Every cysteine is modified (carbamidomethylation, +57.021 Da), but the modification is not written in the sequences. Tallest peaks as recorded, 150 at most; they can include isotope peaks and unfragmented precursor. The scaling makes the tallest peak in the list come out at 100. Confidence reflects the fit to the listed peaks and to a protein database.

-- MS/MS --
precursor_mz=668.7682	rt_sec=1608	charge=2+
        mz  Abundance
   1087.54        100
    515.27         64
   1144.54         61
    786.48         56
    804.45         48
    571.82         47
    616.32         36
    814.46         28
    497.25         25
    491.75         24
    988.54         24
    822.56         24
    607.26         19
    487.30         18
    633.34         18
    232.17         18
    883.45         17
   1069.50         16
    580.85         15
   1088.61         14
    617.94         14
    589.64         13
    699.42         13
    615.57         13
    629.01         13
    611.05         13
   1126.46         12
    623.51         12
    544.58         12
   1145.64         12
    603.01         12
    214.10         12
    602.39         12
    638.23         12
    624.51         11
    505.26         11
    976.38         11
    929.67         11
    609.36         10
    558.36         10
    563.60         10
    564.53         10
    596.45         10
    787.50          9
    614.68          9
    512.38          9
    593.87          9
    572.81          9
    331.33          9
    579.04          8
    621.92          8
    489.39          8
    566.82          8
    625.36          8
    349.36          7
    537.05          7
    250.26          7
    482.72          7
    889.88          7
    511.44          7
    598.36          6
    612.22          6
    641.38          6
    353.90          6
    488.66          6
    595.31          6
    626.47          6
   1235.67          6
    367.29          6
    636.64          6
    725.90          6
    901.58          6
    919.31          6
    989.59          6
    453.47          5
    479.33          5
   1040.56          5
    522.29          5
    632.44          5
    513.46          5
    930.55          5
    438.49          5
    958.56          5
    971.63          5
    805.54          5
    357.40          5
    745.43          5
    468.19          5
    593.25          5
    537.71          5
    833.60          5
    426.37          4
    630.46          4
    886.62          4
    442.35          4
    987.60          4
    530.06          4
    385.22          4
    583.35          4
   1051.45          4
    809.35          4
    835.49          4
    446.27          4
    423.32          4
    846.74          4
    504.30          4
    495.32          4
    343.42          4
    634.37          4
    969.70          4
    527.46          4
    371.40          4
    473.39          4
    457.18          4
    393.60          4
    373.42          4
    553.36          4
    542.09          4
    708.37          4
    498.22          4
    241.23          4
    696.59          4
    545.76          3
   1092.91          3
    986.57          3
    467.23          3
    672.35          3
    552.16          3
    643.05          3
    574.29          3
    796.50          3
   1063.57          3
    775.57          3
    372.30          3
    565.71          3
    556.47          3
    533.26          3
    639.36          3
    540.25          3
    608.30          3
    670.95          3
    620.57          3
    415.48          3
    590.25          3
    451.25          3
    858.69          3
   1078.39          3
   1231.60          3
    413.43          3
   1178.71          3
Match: TGPSGDPSDCIGSS - 0.99
Molecular formula: C51H81N15O25S
Explained intensity: 35%
Bonds covered: 7 of 13
From protein: Protein timeless (tim, P49021)
Species: Drosophila melanogaster
Neutral mass: 1335.522 Da
Specificity: one end was not made by the enzyme
Residues the ladder does not order: G2-D6, P7-S8, C10-I11
Peak assignments:
250.26 y3 +GSS
638.23 y6 +DCI
822.56 y8 +PS
1235.67 y13
515.27 b6
699.42 b8 +PS
814.46 b9 +D
1087.54 b11 +CI
1144.54 b12 +G
1231.60 b13 +S
232.17 y3-H2O
505.26 y5-H2O
804.45 y8-H2O
497.25 b6-H2O
796.50 b9-H2O
1069.50 b11-H2O
1126.46 b12-H2O
487.30 a6
498.22 b6-H2O isotope
639.36 y6 isotope
805.54 y8-H2O isotope
1088.61 b11 isotope
1145.64 b12 isotope

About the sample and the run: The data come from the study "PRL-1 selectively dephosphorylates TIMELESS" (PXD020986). Sampled organism(s): Drosophila melanogaster. The sample: strain: S2; material: cells, immunoprecipitated gel band. Protease used: trypsin. The spectra come from LTQ Orbitrap Elite, and fragmentation was by CID. Expect fragment mass errors of up to 0.5 m/z.